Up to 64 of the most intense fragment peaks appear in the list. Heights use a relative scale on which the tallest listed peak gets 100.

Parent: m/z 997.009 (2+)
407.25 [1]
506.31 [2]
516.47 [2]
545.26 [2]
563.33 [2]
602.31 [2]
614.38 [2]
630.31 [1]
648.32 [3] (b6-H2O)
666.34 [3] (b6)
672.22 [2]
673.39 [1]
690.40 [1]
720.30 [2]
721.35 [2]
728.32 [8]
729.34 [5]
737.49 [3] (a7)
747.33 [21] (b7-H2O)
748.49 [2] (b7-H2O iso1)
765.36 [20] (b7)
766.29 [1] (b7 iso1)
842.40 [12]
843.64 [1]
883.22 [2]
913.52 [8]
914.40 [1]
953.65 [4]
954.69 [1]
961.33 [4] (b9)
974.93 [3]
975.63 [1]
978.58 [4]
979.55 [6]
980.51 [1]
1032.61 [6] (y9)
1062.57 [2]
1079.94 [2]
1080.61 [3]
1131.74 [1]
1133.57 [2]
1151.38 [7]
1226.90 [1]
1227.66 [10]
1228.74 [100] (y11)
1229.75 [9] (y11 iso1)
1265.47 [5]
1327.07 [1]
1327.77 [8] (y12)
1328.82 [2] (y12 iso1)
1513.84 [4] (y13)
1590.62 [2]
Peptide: GSDGYWVPVLANPDIVER(+6.02), probability 90%
Modifications: a heavy SILAC label on R18; Elemental formula: C84[13C]6H135N23O28; Calculated monoisotopic mass: 1992.0048 Da; Share of listed intensity explained: 62%; Cleavages seen: 4 of 17; Protein's organism: Saccharomyces cerevisiae; Precursor neutral mass: 1992.003 Da; Residues whose order the peaks leave open: G1-Y5, P8-V9, L10-R18

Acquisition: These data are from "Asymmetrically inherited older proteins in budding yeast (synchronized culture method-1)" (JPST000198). The sample material stems from Saccharomyces cerevisiae. Conditions of this sample: material: mother cells; treatment: alpha-factor synchronization; time: one cell cycle after G1 release; fraction: fraction 2. Protease: trypsin. The instrument was LTQ Orbitrap. Fragments were measured at unit resolution, so match them within 0.5 m/z.